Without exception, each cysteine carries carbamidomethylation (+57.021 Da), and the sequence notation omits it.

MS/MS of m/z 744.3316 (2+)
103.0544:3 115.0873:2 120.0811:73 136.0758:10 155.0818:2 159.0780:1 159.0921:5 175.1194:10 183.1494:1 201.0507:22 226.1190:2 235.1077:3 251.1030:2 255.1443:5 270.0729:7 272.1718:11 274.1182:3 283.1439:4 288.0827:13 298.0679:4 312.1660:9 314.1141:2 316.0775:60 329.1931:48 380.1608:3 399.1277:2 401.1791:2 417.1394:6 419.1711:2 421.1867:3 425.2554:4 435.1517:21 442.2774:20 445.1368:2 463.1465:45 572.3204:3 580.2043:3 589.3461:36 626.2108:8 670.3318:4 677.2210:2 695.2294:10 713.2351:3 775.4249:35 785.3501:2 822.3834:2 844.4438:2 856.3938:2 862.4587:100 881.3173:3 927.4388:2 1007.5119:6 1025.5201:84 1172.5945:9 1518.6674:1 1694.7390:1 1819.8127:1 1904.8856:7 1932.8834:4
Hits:
* (fo)-GDDFYSWFLGPR (highly likely)
Formula: C71H90N16O20; Calculated monoisotopic mass: 1486.6517 Da; Mass error: -2.1 ppm; Share of listed intensity explained: 90%; Bonds covered: 10 of 11; Source protein: sphingolipid C(9)-methyltransferase (SMACR_02133, A0A8S8ZW78); Species: Sordaria macrospora; Precursor neutral mass: 1486.649 Da
What each peak is: 175.1194 y1 +R, 272.1718 y2 +P, 329.1931 y3 +G, 442.2774 y4 +L, 589.3461 y5 +F, 775.4249 y6 +W, 862.4587 y7 +S, 1025.5201 y8 +Y, 1172.5945 y9 +F, 201.0507 b2 +(fo)-GD, 316.0775 b3 +D, 463.1465 b4 +F, 626.2108 b5 +Y, 713.2351 b6 +S, 255.1443 y2-17, 312.1660 y3-17, 425.2554 y4-17, 572.3204 y5-17, 844.4438 y7-18, 1007.5119 y8-18, 298.0679 b3-18, 445.1368 b4-18, 695.2294 b6-18, 881.3173 b7-18, 288.0827 a3, 435.1517 a4, 155.0818 int(GP), 251.1030 int(YS), 274.1182 int(SW), 421.1867 int(SWF), 120.0811 immonium F, 136.0758 immonium Y, 159.0921 immonium W

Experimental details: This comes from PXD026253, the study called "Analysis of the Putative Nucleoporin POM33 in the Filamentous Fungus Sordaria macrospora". The sample was sourced from Sordaria macrospora. The sample: material: mycelium; medium: biomalt maize medium (BMM), liquid; time: 3 days growth; extract: anti-TagRFP-T pulldown, in-gel tryptic digest. Peptides were generated by digestion with trypsin. The spectra were recorded on Q Exactive HF. Fragment m/z values are singly charged equivalents where a charge could be assigned, and as recorded otherwise.